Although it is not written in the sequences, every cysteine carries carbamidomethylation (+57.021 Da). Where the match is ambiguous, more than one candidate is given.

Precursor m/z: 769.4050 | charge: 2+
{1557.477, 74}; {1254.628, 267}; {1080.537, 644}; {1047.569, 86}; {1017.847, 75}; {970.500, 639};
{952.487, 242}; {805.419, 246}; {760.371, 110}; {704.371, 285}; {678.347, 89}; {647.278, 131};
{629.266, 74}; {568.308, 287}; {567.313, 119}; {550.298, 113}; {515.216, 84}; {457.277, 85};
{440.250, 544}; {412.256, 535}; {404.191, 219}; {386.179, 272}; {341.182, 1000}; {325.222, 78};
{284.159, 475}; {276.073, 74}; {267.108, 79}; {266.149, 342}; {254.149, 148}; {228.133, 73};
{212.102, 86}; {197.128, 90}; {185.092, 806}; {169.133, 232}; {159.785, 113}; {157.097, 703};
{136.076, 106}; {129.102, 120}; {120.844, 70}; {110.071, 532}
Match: SPVGVQPILNEHTF
Estimated probability: 0.99
Elemental formula: C70H108N18O21 | Calculated mass: 1536.7936 Da | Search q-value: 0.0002 | Measured neutral mass: 1536.795 Da | Termini: one end was not made by the enzyme
Peak identities:
{1557.477, 74} <n/a>; {1254.628, 267} <n/a>; {1080.537, 644} <y9-H2O>; {1047.569, 86} <n/a>; {1017.847, 75} <n/a>; {970.500, 639} <y8>;
{952.487, 242} <y8-H2O>; {805.419, 246} <n/a>; {760.371, 110} <n/a>; {704.371, 285} <internal-PILNEH>; {678.347, 89} <b13-NH3^2>; {647.278, 131} <y5>;
{629.266, 74} <y5-H2O>; {568.308, 287} <b6>; {567.313, 119} <internal-PILNE>; {550.298, 113} <b6-H2O>; {515.216, 84} <n/a>; {457.277, 85} <n/a>;
{440.250, 544} <b5>; {412.256, 535} <a5>; {404.191, 219} <y3>; {386.179, 272} <y3-H2O>; {341.182, 1000} <b4>; {325.222, 78} <n/a>;
{284.159, 475} <b3>; {276.073, 74} <n/a>; {267.108, 79} <internal-EH>; {266.149, 342} <b3-H2O>; {254.149, 148} <internal-PVG>; {228.133, 73} <internal-VQ>;
{212.102, 86} <n/a>; {197.128, 90} <internal-PV>; {185.092, 806} <b2>; {169.133, 232} <internal-PV-CO>; {159.785, 113} <n/a>; {157.097, 703} <a2>;
{136.076, 106} <n/a>; {129.102, 120} <n/a>; {120.844, 70} <n/a>; {110.071, 532} <immonium H>

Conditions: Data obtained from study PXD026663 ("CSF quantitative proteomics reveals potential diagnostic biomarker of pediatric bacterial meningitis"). Source species: Homo sapiens. Sample details: material: cerebrospinal fluid. Protease used: trypsin. For these measurements the instrument was Q Exactive. Charge deconvolution was applied to those fragments whose charge was readable.